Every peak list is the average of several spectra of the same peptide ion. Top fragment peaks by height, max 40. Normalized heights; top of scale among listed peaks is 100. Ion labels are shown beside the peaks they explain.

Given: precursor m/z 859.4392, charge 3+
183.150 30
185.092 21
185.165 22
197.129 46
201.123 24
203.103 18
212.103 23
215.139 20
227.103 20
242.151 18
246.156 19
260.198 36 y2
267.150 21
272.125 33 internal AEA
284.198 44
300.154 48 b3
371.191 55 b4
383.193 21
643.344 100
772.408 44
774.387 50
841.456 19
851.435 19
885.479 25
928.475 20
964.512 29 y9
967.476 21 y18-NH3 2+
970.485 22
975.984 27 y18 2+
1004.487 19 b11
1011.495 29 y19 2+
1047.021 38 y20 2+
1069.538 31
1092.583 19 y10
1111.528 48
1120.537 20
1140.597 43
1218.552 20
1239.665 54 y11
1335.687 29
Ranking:
  VAEAIAASFGSFADFKAQFTDAAIK, probability 0.90
Modifications: none
Elemental formula: C119H178N28O36
Explained intensity: 33%
Backbone bonds with an ion: 10 of 24
Species: Escherichia coli
Order not fixed by the main ion series: V1-E3, S8-S11, F12-D14, A17-A23, I24-K25

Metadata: The sample derives from Escherichia coli. The experiment used HCD for fragmentation.